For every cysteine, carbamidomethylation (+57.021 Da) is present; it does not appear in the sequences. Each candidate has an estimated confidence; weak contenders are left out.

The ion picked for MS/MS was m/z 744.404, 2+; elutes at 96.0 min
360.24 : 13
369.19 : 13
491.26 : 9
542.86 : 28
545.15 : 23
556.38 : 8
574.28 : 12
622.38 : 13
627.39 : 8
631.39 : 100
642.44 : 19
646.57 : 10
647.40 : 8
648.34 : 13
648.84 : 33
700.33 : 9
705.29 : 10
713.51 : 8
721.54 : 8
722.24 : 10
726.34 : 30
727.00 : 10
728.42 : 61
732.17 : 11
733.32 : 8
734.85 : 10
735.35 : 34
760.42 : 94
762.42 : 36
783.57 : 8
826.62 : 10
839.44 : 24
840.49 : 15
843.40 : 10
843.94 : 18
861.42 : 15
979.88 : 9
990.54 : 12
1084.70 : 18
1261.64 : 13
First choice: LIPTMAVGTIMQGR
Chance of being right: 99%
Next best: n/a
Modified residues: none; Calculated mass: 1486.8000 Da; Explained intensity: 36%; Cleavages seen: 7 of 13; Protein's organism: Prymnesium parvum; Measured neutral mass: 1486.793 Da
Peaks accounted for:
ion	m/z
y3	360.24
y4	491.26
y6	705.29
y7	762.42
y8	861.42
y12	1261.64
y12(2+)	631.39
b5	556.38
b6	627.39
b7	726.34
b8	783.57
precursor-H2O(2+)	735.35

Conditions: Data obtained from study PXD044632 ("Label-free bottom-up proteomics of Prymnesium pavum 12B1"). Organism: Prymnesium parvum. Protease for the digest: trypsin. The measurements used Orbitrap Fusion as the mass spectrometer and CID for fragmentation. Fragment masses are of low resolution, good to about 0.5 m/z.